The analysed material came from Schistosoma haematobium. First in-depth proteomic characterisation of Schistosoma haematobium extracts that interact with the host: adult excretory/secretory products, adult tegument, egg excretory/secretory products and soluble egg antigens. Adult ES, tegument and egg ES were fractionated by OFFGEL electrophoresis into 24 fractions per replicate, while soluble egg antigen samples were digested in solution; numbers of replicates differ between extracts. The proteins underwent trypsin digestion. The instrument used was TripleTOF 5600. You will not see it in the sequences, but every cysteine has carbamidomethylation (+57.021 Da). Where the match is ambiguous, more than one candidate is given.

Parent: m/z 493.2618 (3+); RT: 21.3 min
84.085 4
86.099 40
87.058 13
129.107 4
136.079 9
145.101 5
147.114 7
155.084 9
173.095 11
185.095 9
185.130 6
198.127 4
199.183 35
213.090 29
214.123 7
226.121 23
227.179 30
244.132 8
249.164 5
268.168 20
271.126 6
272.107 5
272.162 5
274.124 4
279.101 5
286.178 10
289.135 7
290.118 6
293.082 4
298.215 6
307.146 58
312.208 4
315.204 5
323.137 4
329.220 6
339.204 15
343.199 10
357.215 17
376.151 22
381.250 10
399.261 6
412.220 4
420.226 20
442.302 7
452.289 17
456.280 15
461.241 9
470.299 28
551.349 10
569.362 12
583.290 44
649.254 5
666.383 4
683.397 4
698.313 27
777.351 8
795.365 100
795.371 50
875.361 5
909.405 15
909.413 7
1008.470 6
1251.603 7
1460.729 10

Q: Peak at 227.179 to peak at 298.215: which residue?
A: The step is 71.036; alanine (A) has residue mass 71.037 and matches it.

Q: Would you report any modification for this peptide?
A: No, none.

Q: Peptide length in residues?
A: Residue count: 13.

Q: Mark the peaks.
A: 147.11: y1 +K; 307.15: y2 +C; 420.23: y3 +I; 583.29: y4 +Y; 698.31: y5 +D; 795.37: y6 +P; 909.41: y7 +N; 1008.47: y8 +V; 1251.60: y11 +ATA; 227.18: b2 +IL; 298.22: b3 +A; 399.26: b4 +T; 470.30: b5 +A; 569.36: b6 +V; 683.40: b7 +N; 289.14: y2-H2O; 290.12: y2-NH3; 777.35: y6-H2O; 381.25: b4-H2O; 452.29: b5-H2O; 551.35: b6-H2O; 666.38: b7-NH3; 199.18: a2; 442.30: a5; 185.13: int(LA); 268.17: int(LAT-H2O); 272.16: int(TAV); 274.12: int(IC); 286.18: int(LAT); 343.20: int(ATAV); 357.22: int(LATA); 376.15: int(PDY)

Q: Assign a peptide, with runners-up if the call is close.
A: ILATAVNPDYICK, 99%

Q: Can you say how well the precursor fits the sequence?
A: The calculated m/z is 493.2622, so the error is -0.7 ppm.